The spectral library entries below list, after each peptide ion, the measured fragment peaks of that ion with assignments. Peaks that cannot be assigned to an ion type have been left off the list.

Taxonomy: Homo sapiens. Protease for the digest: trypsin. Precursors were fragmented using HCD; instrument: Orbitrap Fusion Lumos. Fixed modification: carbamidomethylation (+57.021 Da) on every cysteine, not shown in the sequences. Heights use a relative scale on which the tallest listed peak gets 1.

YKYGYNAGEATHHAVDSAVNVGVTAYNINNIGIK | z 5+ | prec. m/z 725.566
129.10: 0.494 (y1-H2O)
130.09: 0.083 (y1-NH3)
136.08: 0.750 (Y immonium)
147.11: 0.182 (y1)
186.12: 0.129 (int VN-CO)
214.12: 0.269 (int VN)
240.13: 0.256 (int SAV-H2O)
258.15: 0.104 (int SAV)
271.14: 0.093 (int NVG)
278.11: 0.178 (int YN)
292.17: 0.276 (b2)
317.22: 0.328 (y3)
430.30: 0.125 (y4)
455.23: 0.086 (b3)
524.79: 0.083 (y9^2)
544.35: 0.188 (y5)
593.27: 0.092 (b16^3)
622.28: 0.119 (b17^3)
622.61: 0.249 (b17^3+i)
645.96: 0.251 (b18^3)
658.39: 0.783 (y6)
678.98: 0.230 (b19^3)
717.00: 0.900 (b20^3)
750.02: 0.143 (b21^3)
769.03: 0.238 (b22^3)
771.47: 0.492 (y7)
831.89: 0.113 (b15^2)
832.39: 0.127 (b15^2+i)
885.52: 0.872 (y8)
889.40: 0.183 (b16^2)
923.91: 0.134 (b17-H2O^2)
932.92: 0.132 (b17^2)
959.43: 0.323 (b18-H2O^2)
968.43: 0.847 (b18^2)
1017.97: 0.888 (b19^2)
1031.55: 0.204 (y9-NH3)
1048.58: 0.968 (y9)
1065.98: 0.080 (b20-H2O^2)
1074.99: 1.000 (b20^2)
1102.59: 0.077 (y10-NH3)
1119.61: 0.419 (y10)
1124.53: 0.108 (b21^2)
1144.52: 0.097 (b22-NH3^2)
1153.03: 0.343 (b22^2)
1203.63: 0.079 (y23^2)
1220.66: 0.340 (y11)
1376.75: 0.076 (y13)
Match probability: 99%